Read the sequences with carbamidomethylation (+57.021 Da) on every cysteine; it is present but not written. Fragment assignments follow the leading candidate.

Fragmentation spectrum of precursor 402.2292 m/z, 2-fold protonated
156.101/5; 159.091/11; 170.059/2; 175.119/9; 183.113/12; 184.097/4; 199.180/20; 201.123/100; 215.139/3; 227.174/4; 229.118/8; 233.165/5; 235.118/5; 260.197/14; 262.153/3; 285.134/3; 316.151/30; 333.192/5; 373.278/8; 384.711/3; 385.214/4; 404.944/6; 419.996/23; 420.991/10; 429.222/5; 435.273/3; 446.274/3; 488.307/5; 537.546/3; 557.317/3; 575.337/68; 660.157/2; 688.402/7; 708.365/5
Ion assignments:
y2 +IK	260.197
y3 +L	373.278
y4 +D	488.307
y5 +S	575.337
b2 +DL	229.118
b3 +S	316.151
a2	201.123
internal-LI-CO	199.180
internal-LI	227.174
Match: DLSDLIK
Chance of being right: 0.90
Could also be: -
PTMs: none
Matched intensity: 65%
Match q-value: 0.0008
From protein: Septum site-determining protein MinD (minD1, O67267)
Location: 77-83
Organism: Aquifex aeolicus
Measured neutral mass: 802.444 Da
Order not fixed by the main ion series: D1-L2, I6-K7

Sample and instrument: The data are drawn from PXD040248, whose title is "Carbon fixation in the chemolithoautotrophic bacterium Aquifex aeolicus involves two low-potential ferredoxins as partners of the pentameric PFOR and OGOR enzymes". The specimen is from Aquifex aeolicus. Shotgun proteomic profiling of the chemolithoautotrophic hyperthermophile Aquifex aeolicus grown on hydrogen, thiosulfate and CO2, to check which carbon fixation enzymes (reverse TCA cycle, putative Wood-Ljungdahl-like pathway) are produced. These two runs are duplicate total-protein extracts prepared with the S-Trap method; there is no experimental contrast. Conditions of this sample: strain: VF5; material: cells; medium: SME mineral medium with thiosulfate under H2/CO2; time: late exponential phase; extract: total protein extract (5% SDS), S-Trap digestion. Cleavage enzyme: trypsin. Acquired on Q Exactive with HCD.